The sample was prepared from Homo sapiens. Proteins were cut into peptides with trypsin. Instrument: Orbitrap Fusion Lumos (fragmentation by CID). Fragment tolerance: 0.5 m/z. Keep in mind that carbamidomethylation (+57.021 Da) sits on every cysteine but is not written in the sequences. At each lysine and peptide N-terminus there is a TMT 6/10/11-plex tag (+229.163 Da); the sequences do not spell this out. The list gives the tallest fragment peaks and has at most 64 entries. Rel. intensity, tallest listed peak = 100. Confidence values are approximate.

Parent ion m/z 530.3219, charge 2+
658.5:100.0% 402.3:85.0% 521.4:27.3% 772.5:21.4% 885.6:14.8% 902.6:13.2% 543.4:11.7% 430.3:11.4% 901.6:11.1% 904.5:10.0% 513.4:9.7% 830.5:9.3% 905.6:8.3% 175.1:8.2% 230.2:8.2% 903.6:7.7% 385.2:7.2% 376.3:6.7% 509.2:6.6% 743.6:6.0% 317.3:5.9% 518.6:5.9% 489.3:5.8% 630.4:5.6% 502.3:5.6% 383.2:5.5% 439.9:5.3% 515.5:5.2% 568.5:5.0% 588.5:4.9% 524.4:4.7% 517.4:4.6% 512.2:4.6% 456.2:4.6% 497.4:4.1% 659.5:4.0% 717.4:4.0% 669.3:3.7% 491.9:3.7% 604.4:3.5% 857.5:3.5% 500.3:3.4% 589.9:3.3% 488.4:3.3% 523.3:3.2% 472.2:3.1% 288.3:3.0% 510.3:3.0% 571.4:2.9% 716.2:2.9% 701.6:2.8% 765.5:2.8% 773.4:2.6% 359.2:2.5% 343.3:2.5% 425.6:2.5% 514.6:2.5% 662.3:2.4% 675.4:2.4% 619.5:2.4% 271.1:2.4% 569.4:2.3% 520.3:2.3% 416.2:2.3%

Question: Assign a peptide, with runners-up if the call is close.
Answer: SLLDNLR
Posterior probability: 90%

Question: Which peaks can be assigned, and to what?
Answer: 175.1 y1, 288.3 y2, 402.3 y3, 517.4 y4, 743.6 y6, 317.3 b1, 430.3 b2, 543.4 b3, 658.5 b4, 772.5 b5, 885.6 b6, 500.3 y4-NH3, 515.5 a3, 857.5 a6, 521.4 prec-H2O(2+), 659.5 b4 13C, 773.4 b5 13C

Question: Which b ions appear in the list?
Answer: b1, b2, b3, b4, b5 and b6.

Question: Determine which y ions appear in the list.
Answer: y1, y2, y3, y4 and y6.